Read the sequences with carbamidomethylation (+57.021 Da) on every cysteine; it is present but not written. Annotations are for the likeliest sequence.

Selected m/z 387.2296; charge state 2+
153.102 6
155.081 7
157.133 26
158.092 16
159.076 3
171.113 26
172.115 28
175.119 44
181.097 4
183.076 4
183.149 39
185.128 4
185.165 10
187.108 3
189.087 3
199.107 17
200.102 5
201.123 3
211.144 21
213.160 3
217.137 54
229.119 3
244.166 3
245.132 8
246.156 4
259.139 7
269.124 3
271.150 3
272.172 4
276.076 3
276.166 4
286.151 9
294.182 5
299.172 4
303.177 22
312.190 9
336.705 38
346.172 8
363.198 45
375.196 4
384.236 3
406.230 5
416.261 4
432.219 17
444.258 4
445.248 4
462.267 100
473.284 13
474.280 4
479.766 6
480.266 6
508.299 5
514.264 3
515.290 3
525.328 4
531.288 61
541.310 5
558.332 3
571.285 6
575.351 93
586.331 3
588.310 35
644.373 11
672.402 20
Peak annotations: 158.09 is y1-NH3; 171.11 is a2; 175.12 is y1; 181.10 is b2-H2O; 183.15 is int(PL-CO); 185.17 is int(LV-CO); 187.11 is int(VS); 189.09 is int(ST); 199.11 is b2; 211.14 is int(PL); 213.16 is int(LV); 259.14 is y2-NH3; 276.17 is y2; 294.18 is b3-H2O; 312.19 is b3; 336.71 is y6++; 346.17 is y3-NH3; 363.20 is y3; 444.26 is y4-H2O; 462.27 is y4; 575.35 is y5; 672.40 is y6
Sequence: TPLVSTR
Match probability: 99%
Modifications: none
Calculated mass: 772.4443 Da
Precursor error: +0.4 ppm
Intensity explained: 56%
Bond coverage: 6 of 6
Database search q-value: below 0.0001
Source protein: Glycosyl transferase, group 1 family protein (SPO0854, Q5LV48)
Location: 280-286
Species: Ruegeria pomeroyi
Stretches of unproven order: none

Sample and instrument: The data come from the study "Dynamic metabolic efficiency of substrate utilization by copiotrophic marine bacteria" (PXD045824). The study covers Alteromonas macleodii and Ruegeria pomeroyi DSS-3. Sample conditions: strain: DSS-3; material: cells; medium: acetate. The proteins were cleaved with trypsin. Run on Orbitrap Fusion.